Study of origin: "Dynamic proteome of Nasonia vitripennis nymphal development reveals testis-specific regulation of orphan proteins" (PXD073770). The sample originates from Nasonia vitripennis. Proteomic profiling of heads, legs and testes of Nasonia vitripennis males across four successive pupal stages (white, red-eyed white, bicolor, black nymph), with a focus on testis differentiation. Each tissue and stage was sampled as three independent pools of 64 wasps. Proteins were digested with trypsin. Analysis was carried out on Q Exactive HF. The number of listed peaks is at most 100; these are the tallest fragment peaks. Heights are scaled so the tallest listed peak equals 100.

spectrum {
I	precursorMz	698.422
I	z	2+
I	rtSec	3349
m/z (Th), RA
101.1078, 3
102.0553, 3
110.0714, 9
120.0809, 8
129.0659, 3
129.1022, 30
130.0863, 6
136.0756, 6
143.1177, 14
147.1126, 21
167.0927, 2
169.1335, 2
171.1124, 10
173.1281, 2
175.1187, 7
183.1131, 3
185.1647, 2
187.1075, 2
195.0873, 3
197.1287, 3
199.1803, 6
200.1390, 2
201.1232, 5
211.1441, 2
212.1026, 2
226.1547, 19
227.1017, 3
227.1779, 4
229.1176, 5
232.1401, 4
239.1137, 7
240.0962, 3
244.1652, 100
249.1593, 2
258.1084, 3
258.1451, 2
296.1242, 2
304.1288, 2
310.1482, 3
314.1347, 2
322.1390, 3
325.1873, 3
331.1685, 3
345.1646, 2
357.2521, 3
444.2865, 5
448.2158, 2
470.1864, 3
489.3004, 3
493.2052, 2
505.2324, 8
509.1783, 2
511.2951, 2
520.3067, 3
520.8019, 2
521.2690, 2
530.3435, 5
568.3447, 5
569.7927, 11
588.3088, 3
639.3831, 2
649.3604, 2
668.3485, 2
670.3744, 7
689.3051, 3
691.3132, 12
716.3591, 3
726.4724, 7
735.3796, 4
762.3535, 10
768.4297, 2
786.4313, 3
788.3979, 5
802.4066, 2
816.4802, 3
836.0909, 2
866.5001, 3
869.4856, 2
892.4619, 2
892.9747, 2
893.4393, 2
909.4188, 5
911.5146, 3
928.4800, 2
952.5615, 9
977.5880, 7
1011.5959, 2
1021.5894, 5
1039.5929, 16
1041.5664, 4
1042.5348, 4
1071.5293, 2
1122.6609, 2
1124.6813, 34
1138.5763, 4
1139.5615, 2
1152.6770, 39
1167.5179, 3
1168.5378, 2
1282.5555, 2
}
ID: ILFRPVPESLPK
ID confidence: very strong, 99%
Species: Nasonia vitripennis; Measured neutral mass: 1394.829 Da
Fragment annotation:
imm. K 101.11
imm. E 102.06
imm. F 120.08
y1-H2O 129.10
y1-NH3 130.09
y1 147.11
int PV-CO 169.13
int SL-CO 173.13
int SL-H2O 183.11
int PV 197.13
a2 199.18
int SL 201.12
int LP 211.14
y2-H2O 226.15
int PE 227.10
b2 227.18
y2 244.17
int PES-H2O 296.12
int PES 314.13
y3 357.25
y4 444.29
b9-H2O^2 511.30
b9^2 520.31
b4 530.34
y6 670.37
b6 726.47
y8 866.50
b8 952.56
a9 1011.60
b9-H2O 1021.59
b9 1039.59
a10 1124.68
b10 1152.68
Likely interfering peptide: LDSGNFAWGSEGR (2+), giving y1 175.12, b2 229.12, y2 232.14, y4 448.22, y6 691.31, y7 762.35, y8 909.42, y11 1167.52